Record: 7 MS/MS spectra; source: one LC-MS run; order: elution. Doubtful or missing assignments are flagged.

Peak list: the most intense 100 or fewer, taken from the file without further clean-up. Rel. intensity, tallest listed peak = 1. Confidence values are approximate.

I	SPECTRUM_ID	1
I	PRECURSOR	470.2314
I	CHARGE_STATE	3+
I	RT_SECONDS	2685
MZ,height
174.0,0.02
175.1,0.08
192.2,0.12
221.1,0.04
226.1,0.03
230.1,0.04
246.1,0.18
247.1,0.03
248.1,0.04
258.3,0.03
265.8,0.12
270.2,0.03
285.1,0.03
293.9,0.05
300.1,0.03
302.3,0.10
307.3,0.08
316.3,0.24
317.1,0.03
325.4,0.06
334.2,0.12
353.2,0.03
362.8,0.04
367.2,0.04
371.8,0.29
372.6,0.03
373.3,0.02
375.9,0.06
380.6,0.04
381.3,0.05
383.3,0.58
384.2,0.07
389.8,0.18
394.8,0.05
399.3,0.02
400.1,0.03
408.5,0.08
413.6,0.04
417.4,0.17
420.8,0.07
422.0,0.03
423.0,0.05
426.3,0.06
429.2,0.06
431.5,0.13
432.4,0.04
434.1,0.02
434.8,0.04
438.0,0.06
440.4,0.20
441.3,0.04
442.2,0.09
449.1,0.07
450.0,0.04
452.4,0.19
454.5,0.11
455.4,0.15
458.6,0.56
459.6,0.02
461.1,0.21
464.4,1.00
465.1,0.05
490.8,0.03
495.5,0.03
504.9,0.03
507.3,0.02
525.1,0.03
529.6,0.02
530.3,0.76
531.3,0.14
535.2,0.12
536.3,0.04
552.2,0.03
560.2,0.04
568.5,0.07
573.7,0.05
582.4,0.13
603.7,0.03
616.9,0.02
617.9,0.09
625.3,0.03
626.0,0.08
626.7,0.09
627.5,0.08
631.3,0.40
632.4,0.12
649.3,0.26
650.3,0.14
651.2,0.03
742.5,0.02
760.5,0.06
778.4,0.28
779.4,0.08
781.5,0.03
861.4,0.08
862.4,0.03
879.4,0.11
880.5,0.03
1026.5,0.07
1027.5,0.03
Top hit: (tmt)-SW(diox)NETFHAR (prob. 0.90)
Precursor error: -0.7 ppm; Source protein: ATP synthase peripheral stalk subunit d, mitochondrial (Atp5pd, Q9DCX2); Protein's organism: Mus musculus; Observed mass: 1407.672 Da; Order taken from the database: S1-W2
Peaks accounted for:
* 175.1 = y1
* 246.1 = y2
* 383.3 = y3
* 192.2 = y3++
* 530.3 = y4
* 265.8 = y4++
* 631.3 = y5
* 316.3 = y5++
* 760.5 = y6
* 535.2 = b2
* 649.3 = b3
* 778.4 = b4
* 389.8 = b4++
* 879.4 = b5
* 440.4 = b5++
* 1026.5 = b6
* 582.4 = b7++
* 617.9 = b8++
* 371.8 = y6-H2O++
* 861.4 = b5-H2O
* 507.3 = a2
* 464.4 = p-H2O+++
* 384.2 = y3 iso1
* 531.3 = y4 iso1
* 536.3 = b2 iso1
* 632.4 = y5 iso1
* 650.3 = b3 iso1
* 779.4 = b4 iso1
* 880.5 = b5 iso1
* 1027.5 = b6 iso1

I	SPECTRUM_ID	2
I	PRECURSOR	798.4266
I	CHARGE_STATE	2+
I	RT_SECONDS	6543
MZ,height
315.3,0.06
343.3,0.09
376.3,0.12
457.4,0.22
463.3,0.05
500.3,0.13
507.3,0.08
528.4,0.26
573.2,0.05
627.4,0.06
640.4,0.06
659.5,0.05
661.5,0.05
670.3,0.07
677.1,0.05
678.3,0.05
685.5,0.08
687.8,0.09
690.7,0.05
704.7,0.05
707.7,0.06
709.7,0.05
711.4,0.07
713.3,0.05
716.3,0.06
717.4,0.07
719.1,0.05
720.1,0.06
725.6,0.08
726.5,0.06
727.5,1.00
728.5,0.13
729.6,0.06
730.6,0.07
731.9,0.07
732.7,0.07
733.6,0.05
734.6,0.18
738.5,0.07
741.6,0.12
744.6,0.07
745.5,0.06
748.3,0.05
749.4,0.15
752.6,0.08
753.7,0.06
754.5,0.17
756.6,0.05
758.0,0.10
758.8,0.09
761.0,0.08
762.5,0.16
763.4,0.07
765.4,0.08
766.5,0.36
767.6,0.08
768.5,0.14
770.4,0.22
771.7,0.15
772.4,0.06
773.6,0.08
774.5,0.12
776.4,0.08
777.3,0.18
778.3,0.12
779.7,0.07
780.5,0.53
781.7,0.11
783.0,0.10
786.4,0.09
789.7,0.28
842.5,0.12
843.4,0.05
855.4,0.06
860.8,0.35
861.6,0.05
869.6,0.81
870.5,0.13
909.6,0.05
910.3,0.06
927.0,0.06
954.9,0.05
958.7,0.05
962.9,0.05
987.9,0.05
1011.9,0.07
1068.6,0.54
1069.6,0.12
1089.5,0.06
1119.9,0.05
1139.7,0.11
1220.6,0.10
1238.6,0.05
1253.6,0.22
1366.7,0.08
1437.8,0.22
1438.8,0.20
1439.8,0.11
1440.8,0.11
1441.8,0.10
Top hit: (tmt)-LNAPEN(deam)GYMK(tmt) (prob. 0.99)
Precursor error: -2.8 ppm; Source protein: Sushi-repeat-containing protein SRPX (Srpx, Q9R0M3); Protein's organism: Mus musculus; Observed mass: 1594.839 Da; Order taken from the database: P4-E5
Peaks accounted for:
* 376.3 = y1
* 507.3 = y2
* 670.3 = y3
* 727.5 = y4
* 842.5 = y5
* 1068.6 = y7
* 1139.7 = y8
* 1253.6 = y9
* 627.4 = y9++
* 343.3 = b1
* 457.4 = b2
* 528.4 = b3
* 754.5 = b5
* 869.6 = b6
* 1089.5 = b8
* 1220.6 = b9
* 909.6 = b7-NH3
* 315.3 = a1
* 500.3 = a3
* 789.7 = p-H2O++
* 728.5 = y4 iso1
* 843.4 = y5 iso1
* 870.5 = b6 iso1
* 1069.6 = y7 iso1

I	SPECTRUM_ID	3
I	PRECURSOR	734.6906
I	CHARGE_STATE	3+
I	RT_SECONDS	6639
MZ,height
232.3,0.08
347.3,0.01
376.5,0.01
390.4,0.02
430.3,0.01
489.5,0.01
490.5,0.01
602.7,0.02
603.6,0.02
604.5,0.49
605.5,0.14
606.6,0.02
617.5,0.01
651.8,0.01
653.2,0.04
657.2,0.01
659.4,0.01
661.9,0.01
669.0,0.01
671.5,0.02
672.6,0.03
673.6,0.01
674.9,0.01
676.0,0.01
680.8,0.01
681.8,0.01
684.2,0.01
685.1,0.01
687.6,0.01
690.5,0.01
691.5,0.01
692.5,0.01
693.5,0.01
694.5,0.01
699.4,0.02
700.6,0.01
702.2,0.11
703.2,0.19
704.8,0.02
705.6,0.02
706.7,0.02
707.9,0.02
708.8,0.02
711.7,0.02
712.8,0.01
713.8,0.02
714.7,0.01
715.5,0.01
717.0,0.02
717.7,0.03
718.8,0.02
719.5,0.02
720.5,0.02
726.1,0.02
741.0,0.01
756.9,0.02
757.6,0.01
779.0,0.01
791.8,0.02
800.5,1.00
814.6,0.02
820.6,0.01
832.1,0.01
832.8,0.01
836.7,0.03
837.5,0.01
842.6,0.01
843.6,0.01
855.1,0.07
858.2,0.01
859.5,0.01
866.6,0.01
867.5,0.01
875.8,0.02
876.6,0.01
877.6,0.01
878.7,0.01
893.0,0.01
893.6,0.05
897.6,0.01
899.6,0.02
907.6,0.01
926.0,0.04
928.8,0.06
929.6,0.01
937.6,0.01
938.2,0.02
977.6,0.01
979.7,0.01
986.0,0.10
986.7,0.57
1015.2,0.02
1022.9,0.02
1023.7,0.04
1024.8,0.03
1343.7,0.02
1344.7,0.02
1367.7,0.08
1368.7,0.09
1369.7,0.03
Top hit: (tmt)-C(cam)VDVRPGYC(cam)YTALAN(deam)GR (prob. 0.95)
Precursor error: -2.8 ppm; Source protein: Fibrillin-1 (Fbn1, Q61554); Protein's organism: Mus musculus; Observed mass: 2201.050 Da; Order taken from the database: C1-D3, V4-R5, P6-A12, L13-N15, G16-R17
Peaks accounted for:
* 232.3 = y2
* 1343.7 = y12
* 672.6 = y12++
* 604.5 = b3
* 836.7 = b12++
* 986.0 = b15++
* 703.2 = y7 or b4
* 605.5 = b3 iso1

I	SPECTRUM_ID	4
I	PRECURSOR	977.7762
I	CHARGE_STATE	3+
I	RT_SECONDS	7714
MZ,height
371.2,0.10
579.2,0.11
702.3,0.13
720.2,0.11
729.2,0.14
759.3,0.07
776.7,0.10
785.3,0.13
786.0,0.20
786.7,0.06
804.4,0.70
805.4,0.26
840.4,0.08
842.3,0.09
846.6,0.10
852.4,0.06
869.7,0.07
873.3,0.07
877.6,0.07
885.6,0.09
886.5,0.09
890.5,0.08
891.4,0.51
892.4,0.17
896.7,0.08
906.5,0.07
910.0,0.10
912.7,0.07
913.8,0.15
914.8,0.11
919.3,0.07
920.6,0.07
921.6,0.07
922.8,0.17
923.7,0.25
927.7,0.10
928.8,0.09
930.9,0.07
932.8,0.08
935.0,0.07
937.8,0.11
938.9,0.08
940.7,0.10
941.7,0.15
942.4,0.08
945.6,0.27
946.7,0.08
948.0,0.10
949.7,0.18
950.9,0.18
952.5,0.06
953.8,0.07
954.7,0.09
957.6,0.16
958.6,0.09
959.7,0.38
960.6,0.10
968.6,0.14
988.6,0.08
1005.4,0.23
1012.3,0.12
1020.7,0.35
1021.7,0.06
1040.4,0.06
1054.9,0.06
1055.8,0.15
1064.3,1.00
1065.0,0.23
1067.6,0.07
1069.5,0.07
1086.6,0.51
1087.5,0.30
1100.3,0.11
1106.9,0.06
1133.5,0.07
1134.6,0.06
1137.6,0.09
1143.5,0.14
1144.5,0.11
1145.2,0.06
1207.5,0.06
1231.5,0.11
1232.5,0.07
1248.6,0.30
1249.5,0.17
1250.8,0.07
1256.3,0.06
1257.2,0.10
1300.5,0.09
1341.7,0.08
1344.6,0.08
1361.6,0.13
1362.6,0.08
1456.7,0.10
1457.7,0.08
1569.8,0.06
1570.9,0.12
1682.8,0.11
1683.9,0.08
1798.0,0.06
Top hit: (tmt)-VEEDGPTEGPTDILDQNSPQC(cam)EDR at M+1 (prob. 0.99)
Source protein: Leucine-rich repeat flightless-interacting protein 1 (Lrrfip1, Q3UZ39); Protein's organism: Mus musculus; Observed mass: 2930.307 Da (M+1 peak); Order taken from the database: V1-D4, P6-T7, P10-T11, P19-Q20, C21-R24
Peaks accounted for:
* 579.2 = y4
* 804.4 = y6
* 891.4 = y7
* 1005.4 = y8
* 1133.5 = y9
* 1248.6 = y10
* 1361.6 = y11
* 922.8 = y16++
* 702.3 = b4
* 759.3 = b5
* 957.6 = b7
* 1143.5 = b9
* 1341.7 = b11
* 1456.7 = b12
* 1569.8 = b13
* 785.3 = b13++
* 1682.8 = b14
* 842.3 = b14++
* 1798.0 = b15
* 1020.7 = b17++
* 1064.3 = b18++
* 873.3 = y7-H2O
* 1231.5 = y10-NH3
* 1344.6 = y11-NH3
* 885.6 = y15-H2O++
* 890.5 = b15-H2O++
* 954.7 = b16-H2O++
* 1086.6 = b8 or y19++
* 805.4 = y6 iso1
* 892.4 = y7 iso1
* 958.6 = b7 iso1
* 1134.6 = y9 iso1
* 1144.5 = b9 iso1
* 1232.5 = y10-NH3 iso1
* 1249.5 = y10 iso1
* 1362.6 = y11 iso1
* 1683.9 = b14 iso1

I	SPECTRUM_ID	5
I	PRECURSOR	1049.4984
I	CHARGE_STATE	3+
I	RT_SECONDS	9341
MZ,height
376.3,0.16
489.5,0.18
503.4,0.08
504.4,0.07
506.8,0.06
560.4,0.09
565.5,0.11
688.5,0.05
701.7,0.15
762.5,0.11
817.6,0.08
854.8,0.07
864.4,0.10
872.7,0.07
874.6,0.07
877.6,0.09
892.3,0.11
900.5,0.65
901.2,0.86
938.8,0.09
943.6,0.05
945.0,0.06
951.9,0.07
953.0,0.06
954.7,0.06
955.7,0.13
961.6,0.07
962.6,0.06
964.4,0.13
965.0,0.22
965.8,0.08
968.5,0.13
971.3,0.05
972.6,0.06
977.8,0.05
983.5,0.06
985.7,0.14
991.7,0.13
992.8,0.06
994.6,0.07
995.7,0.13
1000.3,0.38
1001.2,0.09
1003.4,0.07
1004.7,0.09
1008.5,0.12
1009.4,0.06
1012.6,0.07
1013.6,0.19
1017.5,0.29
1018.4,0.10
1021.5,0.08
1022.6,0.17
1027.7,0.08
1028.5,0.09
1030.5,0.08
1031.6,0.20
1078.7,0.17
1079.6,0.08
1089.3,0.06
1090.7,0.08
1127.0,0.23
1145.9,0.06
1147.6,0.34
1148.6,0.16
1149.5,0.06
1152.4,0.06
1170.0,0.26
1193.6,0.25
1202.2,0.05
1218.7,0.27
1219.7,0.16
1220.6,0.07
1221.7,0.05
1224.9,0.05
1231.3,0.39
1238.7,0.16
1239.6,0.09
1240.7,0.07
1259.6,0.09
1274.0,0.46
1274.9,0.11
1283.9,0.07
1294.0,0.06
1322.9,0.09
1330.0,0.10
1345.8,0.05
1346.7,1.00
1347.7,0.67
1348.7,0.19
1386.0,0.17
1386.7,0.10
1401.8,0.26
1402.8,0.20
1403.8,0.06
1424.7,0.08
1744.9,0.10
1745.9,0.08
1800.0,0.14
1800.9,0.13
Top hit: (tmt)-C(cam)IGPGC(cam)SSVAQPDSVYC(cam)SNDC(cam)ILK(tmt) at M+1 (prob. 0.98)
Source protein: Death-inducer obliterator 1 (Dido1, Q8C9B9); Protein's organism: Mus musculus; Observed mass: 3145.473 Da (M+1 peak); Order taken from the database: C1-I2, P4-C6, S8-V9, P12-V15, S18-N19, C21-I22
Peaks accounted for:
* 376.3 = y1
* 489.5 = y2
* 762.5 = y4
* 877.6 = y5
* 1078.7 = y7
* 1238.7 = y8
* 1401.8 = y9
* 701.7 = y9++
* 1800.0 = y13
* 900.5 = y13++
* 964.4 = y14++
* 1000.3 = y15++
* 503.4 = b2
* 560.4 = b3
* 874.6 = b6
* 961.6 = b7
* 1147.6 = b9
* 1218.7 = b10
* 1346.7 = b11
* 1744.9 = b15
* 954.7 = b16++
* 1386.0 = b23++
* 955.7 = y14-H2O++
* 943.6 = b7-H2O
* 1030.5 = b8-H2O
* 991.7 = y6 or y15-NH3++
* 1079.6 = y7 iso1
* 1148.6 = b9 iso1
* 1219.7 = b10 iso1
* 1239.6 = y8 iso1
* 1347.7 = b11 iso1
* 1402.8 = y9 iso1
* 1745.9 = b15 iso1
* 1800.9 = y13 iso1

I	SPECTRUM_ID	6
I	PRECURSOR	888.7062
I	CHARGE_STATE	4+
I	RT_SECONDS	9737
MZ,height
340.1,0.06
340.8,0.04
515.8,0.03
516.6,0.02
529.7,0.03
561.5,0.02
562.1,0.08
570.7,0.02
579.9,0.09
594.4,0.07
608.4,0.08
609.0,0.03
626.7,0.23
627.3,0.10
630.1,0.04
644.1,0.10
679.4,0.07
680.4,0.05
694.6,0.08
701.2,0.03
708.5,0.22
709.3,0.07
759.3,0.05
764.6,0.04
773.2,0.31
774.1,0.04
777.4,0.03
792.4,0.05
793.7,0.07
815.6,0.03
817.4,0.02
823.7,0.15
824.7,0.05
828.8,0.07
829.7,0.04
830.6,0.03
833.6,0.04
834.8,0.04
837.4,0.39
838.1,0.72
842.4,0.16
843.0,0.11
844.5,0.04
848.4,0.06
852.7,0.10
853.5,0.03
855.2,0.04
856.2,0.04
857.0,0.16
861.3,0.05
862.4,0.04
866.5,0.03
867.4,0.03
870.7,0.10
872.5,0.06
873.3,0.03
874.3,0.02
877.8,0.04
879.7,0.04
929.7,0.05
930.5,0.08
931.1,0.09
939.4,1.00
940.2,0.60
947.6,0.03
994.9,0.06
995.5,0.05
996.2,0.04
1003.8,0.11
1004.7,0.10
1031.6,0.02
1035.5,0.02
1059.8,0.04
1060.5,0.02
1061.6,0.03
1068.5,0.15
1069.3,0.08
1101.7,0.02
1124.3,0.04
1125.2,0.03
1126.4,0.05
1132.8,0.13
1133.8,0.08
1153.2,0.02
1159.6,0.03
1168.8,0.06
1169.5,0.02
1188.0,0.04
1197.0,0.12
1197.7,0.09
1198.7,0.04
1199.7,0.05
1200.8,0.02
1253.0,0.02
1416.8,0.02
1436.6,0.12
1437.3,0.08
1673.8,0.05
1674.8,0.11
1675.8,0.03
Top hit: (tmt)-RGGGGSGGGGTQGAEEEPPPPLQAVLVADSFNRR at M+2 (prob. 0.85); (tmt)-RGGGGSGGGGTQGAEEEPPPPLQ(deam)AVLVADSFNRR at M+1 (prob. 0.10)
A deamidated peptide is hard to tell from a heavier isotope of the unmodified one.
Source protein: Translation initiation factor eIF2B subunit epsilon (Eif2b5, Q8CHW4); Protein's organism: Mus musculus; Observed mass: 3550.796 Da (M+2 peak); Order taken from the database: R1-G8, G10-Q12, L22-D29, S30-R34
Peaks accounted for for the first candidate:
* 679.4 = y5
* 842.4 = y15++
* 939.4 = y17++
* 626.7 = y17+++
* 1003.8 = y18++
* 1068.5 = y19++
* 1132.8 = y20++
* 1197.0 = y22++
* 815.6 = b8
* 872.5 = b9
* 579.9 = b12++
* 608.4 = b13++
* 644.1 = b14++
* 708.5 = b15++
* 773.2 = b16++
* 1673.8 = b17
* 837.4 = b17++
* 1031.6 = b21++
* 1436.6 = b29++
* 848.4 = y7-NH3
* 1197.7 = b13-H2O
* 930.5 = y17-NH3++ or y17-H2O++
* 873.3 = b9 iso1
* 1198.7 = b13-H2O iso1

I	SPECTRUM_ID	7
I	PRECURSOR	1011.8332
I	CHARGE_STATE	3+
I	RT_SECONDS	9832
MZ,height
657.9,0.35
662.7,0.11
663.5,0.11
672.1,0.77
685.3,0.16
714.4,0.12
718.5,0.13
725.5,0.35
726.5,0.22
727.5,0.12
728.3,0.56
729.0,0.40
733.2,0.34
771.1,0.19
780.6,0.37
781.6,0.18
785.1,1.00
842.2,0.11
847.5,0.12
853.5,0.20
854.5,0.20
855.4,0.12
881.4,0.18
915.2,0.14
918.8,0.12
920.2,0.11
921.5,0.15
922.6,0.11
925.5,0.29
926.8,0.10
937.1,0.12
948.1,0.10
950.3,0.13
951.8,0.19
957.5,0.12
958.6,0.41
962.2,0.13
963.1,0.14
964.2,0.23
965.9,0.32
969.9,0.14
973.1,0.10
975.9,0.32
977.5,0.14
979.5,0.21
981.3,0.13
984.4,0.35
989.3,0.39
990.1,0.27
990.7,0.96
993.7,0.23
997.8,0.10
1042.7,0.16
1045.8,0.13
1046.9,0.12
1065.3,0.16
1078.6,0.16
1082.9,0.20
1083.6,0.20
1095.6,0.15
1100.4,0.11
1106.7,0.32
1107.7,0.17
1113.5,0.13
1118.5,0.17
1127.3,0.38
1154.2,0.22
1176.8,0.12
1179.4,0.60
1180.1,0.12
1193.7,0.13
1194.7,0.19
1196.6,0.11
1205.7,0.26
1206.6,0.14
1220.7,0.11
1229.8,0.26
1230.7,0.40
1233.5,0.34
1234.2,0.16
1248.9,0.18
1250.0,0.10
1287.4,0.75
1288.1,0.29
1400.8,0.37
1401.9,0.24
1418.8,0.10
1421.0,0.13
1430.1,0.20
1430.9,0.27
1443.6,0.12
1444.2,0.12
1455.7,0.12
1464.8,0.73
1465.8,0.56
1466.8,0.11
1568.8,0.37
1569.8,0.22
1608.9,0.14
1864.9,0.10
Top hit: (tmt)-ALENDADC(cam)SHLLPM(ox)NPNDGSLFK(tmt) at M+1 (prob. 0.65); (tmt)-ALENDADC(cam)SHLLP(ox)MNPNDGSLFK(tmt) at M+1 (prob. 0.15); something else (prob. 0.20)
These differ only in where the modification sits.
Observed mass: 3032.478 Da (M+1 peak)
Peaks accounted for for the first candidate:
* 780.6 = y5
* 1106.7 = y8
* 1220.7 = y9
* 1464.8 = y11
* 733.2 = y11++
* 1095.6 = y17++
* 958.6 = b7
* 1205.7 = b9
* 672.1 = b10++
* 1455.7 = b11
* 728.3 = b11++
* 1568.8 = b12
* 785.1 = b12++
* 964.2 = b15++
* 1127.3 = b18++
* 781.6 = y5 iso1
* 1107.7 = y8 iso1
* 1206.6 = b9 iso1
* 1465.8 = y11 iso1
* 1569.8 = b12 iso1

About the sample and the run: Organism(s): Mus musculus. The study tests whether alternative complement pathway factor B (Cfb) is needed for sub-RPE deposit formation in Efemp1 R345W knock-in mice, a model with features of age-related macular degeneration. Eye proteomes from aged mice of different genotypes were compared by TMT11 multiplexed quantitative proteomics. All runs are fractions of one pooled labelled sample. The digestion used trypsin. How were the spectra acquired? On Orbitrap Fusion Lumos, using CID. Low-resolution MS/MS; allow 0.5 m/z on fragment masses.